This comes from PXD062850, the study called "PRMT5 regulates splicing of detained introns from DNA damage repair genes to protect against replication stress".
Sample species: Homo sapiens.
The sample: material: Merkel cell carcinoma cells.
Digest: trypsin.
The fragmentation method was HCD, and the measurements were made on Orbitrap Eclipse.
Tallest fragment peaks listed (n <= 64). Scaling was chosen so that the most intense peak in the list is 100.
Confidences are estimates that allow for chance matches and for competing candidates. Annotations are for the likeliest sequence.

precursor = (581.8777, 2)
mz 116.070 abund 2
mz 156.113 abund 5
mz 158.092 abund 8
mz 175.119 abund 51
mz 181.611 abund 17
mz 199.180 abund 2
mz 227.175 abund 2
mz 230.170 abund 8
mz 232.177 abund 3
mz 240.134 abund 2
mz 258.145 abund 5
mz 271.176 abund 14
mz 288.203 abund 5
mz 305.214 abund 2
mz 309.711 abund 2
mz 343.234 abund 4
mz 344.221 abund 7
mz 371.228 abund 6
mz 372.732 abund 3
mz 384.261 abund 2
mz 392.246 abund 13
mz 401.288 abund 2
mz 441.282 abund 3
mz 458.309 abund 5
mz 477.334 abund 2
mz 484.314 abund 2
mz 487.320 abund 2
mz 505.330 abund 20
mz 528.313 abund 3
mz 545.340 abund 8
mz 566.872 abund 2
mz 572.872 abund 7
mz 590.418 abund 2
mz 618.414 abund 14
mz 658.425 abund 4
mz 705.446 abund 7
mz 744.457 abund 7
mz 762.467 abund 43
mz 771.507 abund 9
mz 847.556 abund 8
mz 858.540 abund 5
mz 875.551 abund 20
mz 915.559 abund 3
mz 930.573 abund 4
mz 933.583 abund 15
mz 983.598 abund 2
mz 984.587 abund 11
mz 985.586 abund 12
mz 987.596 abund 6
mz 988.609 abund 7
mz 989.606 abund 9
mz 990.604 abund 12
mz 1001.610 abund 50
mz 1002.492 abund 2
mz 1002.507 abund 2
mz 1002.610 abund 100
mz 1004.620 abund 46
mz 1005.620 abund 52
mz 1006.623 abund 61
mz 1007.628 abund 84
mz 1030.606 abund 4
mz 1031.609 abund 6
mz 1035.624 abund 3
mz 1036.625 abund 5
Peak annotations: 175.119 = y1 +R, 288.203 = y2 +I, 401.288 = y3 +I, 458.309 = y4 +G, 545.340 = y5 +S, 658.425 = y6 +I, 771.507 = y7 +L, 392.246 = b1 +(tmtpro)-S, 505.330 = b2 +L, 618.414 = b3 +I, 705.446 = b4 +S, 762.467 = b5 +G, 875.551 = b6 +I, 158.092 = y1-NH3, 271.176 = y2-NH3, 384.261 = y3-NH3, 441.282 = y4-NH3, 528.313 = y5-NH3, 487.320 = b2-H2O, 744.457 = b5-H2O, 477.334 = a2, 590.418 = a3, 847.556 = a6, 572.872 = precursor-H2O++, 240.134 = internal-ISG-H2O, 258.145 = internal-ISG, 371.228 = internal-LISG, 305.214 = cleaved tag
Sequence: (tmtpro)-SLISGIIR (99%)
Formula: C46[13C]7H96N12[15N]2O14; Precursor error: +0.2 ppm; Share of listed intensity explained: 33%; Bonds covered: 7 of 7; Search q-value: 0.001; Protein: mRNA export factor GLE1 (GLE1, Q53GS7); Location: 288-295; Protein's organism: Homo sapiens; Order not fixed by the main ion series: none